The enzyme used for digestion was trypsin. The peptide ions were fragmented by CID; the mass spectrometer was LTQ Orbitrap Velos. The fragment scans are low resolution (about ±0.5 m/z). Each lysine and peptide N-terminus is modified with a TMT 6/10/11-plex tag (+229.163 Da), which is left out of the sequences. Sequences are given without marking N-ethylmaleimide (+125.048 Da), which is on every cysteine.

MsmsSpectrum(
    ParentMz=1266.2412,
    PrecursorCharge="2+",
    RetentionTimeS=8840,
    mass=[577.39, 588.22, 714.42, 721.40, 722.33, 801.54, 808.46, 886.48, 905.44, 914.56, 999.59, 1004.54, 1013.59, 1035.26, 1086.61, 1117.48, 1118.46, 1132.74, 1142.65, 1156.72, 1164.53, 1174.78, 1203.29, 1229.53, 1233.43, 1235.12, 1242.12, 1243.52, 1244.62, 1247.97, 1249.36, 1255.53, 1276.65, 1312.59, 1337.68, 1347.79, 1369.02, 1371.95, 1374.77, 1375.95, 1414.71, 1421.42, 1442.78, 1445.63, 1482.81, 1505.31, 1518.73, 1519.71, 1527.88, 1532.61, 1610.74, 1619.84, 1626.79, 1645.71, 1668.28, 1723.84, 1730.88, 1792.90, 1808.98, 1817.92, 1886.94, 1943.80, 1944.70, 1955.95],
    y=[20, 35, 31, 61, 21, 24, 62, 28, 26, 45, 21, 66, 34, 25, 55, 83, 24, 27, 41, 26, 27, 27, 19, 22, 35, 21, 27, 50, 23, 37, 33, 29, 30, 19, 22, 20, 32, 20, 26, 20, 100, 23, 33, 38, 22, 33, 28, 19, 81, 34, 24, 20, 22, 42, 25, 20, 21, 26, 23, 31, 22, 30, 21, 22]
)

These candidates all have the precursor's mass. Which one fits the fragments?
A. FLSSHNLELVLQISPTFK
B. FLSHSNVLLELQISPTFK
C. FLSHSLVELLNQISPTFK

Select C (FLSHSLVELLNQISPTFK). Match counts for b and y ions: 9 for A, 10 for B and 17 for C.

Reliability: confident, 99%
Peak identities:
mz,ion
577.39,b3
714.42,b4
721.40,y4
722.33,y4 iso1
801.54,b5
808.46,y5
886.48,a6
914.56,b6
1013.59,b7
1142.65,b8
1276.65,y9
1482.81,b11
1518.73,y11
1519.71,y11 iso1
1723.84,b13
1730.88,y13
1817.92,y14